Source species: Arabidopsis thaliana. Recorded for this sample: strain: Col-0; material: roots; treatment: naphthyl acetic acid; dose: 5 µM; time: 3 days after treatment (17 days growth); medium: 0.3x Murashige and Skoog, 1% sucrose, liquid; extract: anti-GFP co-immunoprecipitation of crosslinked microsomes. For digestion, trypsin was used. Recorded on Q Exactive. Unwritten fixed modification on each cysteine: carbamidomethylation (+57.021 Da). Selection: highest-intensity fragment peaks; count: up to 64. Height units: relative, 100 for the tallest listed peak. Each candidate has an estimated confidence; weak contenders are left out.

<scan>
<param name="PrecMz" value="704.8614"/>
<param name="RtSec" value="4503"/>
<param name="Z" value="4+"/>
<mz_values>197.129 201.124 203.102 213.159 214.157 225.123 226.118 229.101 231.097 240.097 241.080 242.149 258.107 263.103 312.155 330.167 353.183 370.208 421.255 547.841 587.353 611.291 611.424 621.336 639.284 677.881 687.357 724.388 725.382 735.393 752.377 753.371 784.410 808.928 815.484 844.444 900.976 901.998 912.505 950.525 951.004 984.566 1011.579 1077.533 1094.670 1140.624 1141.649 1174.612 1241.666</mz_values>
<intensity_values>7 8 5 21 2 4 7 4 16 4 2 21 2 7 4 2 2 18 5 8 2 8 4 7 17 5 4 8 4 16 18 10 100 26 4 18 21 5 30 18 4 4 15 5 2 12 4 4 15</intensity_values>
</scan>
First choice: LQQLMTEEQVFDLTEVKPHEFVR
P(correct): 99%
Formula: C126H198N32O39S
Theoretical neutral mass: 2815.4215 Da
Bond coverage: 12 of 22
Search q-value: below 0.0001
Source protein: Diacylglycerol kinase 7 (DGK7, F4JQ95)
Location: 115-137
Order not shown by the fragments: L1-Q2, L4-V10, H19-E20, F21-R23
Marked peaks:
| m/z | ion |
|---|---|
| 421.255 | y3 |
| 687.357 | y5 |
| 784.410 | y6 |
| 912.505 | y7 |
| 1011.579 | y8 |
| 1140.624 | y9 |
| 1241.666 | y10 |
| 621.336 | y10++ |
| 677.881 | y11++ |
| 735.393 | y12++ |
| 808.928 | y13++ |
| 242.149 | b2 |
| 370.208 | b3 |
| 225.123 | b2-NH3 |
| 353.183 | b3-NH3 |
| 214.157 | a2 |
| 203.102 | int(TE-CO) |
| 231.097 | int(TE) |
| 240.097 | int(EQ-H2O) |
| 258.107 | int(EQ) |
| 263.103 | int(FD) |
| 312.155 | int(DLT-H2O) |
| 330.167 | int(DLT) |